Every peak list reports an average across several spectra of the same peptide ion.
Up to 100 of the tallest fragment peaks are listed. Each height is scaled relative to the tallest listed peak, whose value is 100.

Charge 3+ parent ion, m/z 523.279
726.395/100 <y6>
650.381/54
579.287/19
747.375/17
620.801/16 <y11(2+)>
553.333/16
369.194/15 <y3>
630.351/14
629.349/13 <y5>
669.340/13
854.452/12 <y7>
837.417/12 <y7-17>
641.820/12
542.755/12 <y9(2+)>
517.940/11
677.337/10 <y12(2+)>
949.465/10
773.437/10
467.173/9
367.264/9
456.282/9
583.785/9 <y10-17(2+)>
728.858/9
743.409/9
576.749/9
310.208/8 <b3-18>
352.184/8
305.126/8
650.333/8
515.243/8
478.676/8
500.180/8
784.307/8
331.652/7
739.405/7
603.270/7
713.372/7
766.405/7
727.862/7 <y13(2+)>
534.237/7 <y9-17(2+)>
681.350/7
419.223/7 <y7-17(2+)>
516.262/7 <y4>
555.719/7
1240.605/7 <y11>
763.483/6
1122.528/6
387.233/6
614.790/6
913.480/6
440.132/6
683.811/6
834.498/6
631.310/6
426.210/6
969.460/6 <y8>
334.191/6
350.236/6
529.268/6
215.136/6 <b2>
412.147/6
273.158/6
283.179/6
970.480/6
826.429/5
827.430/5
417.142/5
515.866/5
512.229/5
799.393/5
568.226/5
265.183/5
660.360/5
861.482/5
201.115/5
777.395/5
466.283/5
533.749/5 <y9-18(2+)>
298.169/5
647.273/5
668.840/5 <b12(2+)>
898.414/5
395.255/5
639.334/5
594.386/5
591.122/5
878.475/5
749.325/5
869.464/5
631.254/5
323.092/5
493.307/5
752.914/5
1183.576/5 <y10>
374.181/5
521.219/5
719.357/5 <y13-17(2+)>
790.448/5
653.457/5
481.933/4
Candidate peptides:
  LTLGVDDQPLFHGR (secure, 99%)
Bonds covered: 12 of 13
Order not fixed by the main ion series: G13-R14

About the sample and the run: In terms of species, the sample is from Zea mays. Fragmentation = CID.